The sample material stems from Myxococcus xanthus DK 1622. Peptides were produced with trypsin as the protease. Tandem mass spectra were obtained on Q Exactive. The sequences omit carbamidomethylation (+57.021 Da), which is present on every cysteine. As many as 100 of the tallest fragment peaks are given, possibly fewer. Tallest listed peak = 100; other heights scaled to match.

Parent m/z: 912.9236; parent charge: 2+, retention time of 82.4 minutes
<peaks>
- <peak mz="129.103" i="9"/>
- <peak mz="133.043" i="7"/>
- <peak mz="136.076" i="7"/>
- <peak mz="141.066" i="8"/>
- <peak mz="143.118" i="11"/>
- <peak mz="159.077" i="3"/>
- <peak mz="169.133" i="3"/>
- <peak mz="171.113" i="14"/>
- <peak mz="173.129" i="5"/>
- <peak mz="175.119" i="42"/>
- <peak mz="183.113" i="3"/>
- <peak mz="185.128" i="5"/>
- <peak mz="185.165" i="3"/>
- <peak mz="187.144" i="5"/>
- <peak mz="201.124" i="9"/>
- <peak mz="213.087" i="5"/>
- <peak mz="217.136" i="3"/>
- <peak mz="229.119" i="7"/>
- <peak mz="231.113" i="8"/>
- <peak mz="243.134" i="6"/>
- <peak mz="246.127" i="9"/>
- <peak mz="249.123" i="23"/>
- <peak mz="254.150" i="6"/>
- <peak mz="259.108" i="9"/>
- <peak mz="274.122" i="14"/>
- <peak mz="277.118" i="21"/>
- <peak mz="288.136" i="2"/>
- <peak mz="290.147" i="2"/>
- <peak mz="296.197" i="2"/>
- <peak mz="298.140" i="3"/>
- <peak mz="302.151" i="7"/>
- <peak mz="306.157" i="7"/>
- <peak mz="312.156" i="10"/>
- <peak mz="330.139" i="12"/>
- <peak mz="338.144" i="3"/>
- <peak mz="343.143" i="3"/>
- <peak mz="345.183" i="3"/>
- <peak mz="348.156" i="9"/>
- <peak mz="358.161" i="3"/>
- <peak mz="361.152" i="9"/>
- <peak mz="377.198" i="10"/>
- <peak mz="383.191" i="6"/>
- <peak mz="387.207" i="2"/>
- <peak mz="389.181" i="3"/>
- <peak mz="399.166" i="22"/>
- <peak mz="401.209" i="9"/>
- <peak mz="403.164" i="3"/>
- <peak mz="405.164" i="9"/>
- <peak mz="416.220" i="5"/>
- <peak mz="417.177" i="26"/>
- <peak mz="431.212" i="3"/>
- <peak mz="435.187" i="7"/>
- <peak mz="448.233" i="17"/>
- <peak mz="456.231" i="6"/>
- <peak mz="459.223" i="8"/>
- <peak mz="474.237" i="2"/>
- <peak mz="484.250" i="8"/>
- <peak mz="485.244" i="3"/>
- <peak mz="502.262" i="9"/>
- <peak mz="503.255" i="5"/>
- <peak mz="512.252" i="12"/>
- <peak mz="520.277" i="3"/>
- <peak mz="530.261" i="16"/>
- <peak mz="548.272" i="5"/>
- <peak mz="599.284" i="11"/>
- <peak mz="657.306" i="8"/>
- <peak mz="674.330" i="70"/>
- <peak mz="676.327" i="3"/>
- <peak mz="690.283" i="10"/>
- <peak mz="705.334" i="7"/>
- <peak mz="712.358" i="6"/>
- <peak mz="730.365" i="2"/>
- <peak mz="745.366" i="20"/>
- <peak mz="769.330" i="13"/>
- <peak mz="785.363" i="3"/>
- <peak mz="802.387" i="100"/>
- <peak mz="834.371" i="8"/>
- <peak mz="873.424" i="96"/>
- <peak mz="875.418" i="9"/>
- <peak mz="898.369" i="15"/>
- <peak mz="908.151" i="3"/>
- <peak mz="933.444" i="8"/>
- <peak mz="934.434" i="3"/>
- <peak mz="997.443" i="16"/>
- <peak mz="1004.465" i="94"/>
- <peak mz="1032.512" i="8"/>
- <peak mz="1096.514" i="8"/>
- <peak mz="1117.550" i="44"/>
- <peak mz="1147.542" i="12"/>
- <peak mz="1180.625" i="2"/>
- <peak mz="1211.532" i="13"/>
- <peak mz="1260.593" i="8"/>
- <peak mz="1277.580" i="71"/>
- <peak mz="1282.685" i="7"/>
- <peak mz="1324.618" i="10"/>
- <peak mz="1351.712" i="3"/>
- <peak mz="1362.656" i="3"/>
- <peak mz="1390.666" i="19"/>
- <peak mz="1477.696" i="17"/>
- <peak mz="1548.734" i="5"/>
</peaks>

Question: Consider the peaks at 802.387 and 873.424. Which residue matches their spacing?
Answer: The gap amounts to 71.037; the matching residue is alanine (A) at residue mass 71.037.

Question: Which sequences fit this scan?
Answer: EFASLCLMAGAPEAAMR (99%)

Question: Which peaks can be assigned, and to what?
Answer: 133.04 Imm-C(cam), 141.07 internal AS-18, 159.08 internal AS, 173.13 internal SL-28, 175.12 y1, 183.11 internal SL-18, 201.12 internal SL, 246.13 internal LC-28, 249.12 a2, 259.11 b2-18, 274.12 internal LC, 277.12 b2, 298.14 internal APE, 306.16 y2, 343.14 internal SLC-18, 348.16 b3, 361.15 internal SLC, 377.20 y3, 387.21 internal LCL, 403.16 internal EAAM, 405.16 internal CLM, 417.18 b4-18, 431.21 y4-17, 435.19 b4, 448.23 y4, 474.24 internal SLCL, 520.28 a5, 530.26 b5-18, 548.27 b5, 657.31 y6-17, 674.33 y6, 745.37 y7, 785.36 y8-17, 802.39 y8, 873.42 y9, 1004.47 y10, 1117.55 y11, 1277.58 y12, 1390.67 y13, 1477.70 y14, 1548.73 y15
Another precursor seems to contribute: GLETTLDVVEGM[Oxidation]QFDR [z=2] - 171.11 b2, 290.15 y2, 730.37 b7, 769.33 y6, 898.37 y7, 997.44 y8, 1096.51 y9, 1211.53 y10, 1324.62 y11